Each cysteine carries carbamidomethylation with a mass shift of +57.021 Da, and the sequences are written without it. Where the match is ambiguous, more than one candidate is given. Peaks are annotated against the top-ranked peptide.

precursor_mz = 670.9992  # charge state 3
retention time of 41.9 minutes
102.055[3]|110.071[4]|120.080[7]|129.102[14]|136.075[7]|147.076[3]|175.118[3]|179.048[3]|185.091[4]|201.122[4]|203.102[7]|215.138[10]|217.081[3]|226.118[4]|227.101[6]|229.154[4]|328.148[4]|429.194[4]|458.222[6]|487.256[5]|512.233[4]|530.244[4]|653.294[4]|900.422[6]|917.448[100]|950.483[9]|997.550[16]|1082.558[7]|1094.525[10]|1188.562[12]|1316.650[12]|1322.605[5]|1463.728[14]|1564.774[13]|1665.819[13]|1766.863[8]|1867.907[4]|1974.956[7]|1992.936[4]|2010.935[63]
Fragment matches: {"175.118": "y1 +R", "917.448": "y8", "1188.562": "y11 +GVD", "1316.650": "y12 +K", "1463.728": "y13 +F", "1564.774": "y14 +T", "1665.819": "y15 +T", "1766.863": "y16 +T", "1867.907": "y17 +T", "1094.525": "b10", "900.422": "y8-NH3", "227.101": "b2-H2O", "328.148": "b3-H2O", "429.194": "b4-H2O", "530.244": "b5-H2O", "185.091": "internal TT-H2O", "203.102": "internal TT", "120.080": "Imm-F"}
Best match: [Acetyl]-TTTTTFKGVDPNSRNSSR, 99%
Monoisotopic mass: 2009.9766 Da | Error: -0.4 ppm | Explained intensity: 55% | Bonds covered: 9 of 17 | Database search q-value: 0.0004 | Organism: Mus musculus | Neutral mass: 2009.976 Da | Order not fixed by the main ion series: G8-D10, P11-S17

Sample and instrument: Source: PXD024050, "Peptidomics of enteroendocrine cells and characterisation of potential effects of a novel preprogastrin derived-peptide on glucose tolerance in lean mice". Sampled organism(s): Mus musculus. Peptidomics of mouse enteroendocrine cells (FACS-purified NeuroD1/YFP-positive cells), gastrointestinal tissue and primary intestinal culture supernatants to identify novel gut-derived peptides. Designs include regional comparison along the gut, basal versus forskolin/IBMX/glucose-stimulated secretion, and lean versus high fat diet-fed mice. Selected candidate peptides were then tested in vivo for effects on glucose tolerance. Measurement was carried out with no protease digestion. Instrument = Q Exactive.